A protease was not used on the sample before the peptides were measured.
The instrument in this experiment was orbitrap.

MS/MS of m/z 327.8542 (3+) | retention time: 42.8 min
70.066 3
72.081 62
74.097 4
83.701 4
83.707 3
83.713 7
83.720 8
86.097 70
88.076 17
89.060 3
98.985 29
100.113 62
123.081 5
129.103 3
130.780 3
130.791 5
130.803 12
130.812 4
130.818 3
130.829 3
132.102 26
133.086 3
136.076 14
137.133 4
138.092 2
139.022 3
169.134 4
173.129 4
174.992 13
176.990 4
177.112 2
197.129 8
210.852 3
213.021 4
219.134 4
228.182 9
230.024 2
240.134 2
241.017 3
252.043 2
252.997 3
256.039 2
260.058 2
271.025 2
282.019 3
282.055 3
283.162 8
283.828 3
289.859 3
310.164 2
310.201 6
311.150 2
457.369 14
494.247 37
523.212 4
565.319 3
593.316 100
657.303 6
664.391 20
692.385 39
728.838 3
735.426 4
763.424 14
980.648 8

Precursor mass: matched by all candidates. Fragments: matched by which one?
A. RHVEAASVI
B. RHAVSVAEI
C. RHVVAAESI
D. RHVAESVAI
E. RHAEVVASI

E, namely RHAEVVASI.

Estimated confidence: 0.99
Identified fragments: immonium V (72.081) | immonium L/I (86.097) | y1 (132.102) | y2 (219.134) | b4 (494.247) | a5 (565.319) | b5 (593.316) | a6 (664.391) | b6 (692.385) | a7 (735.426) | b7 (763.424)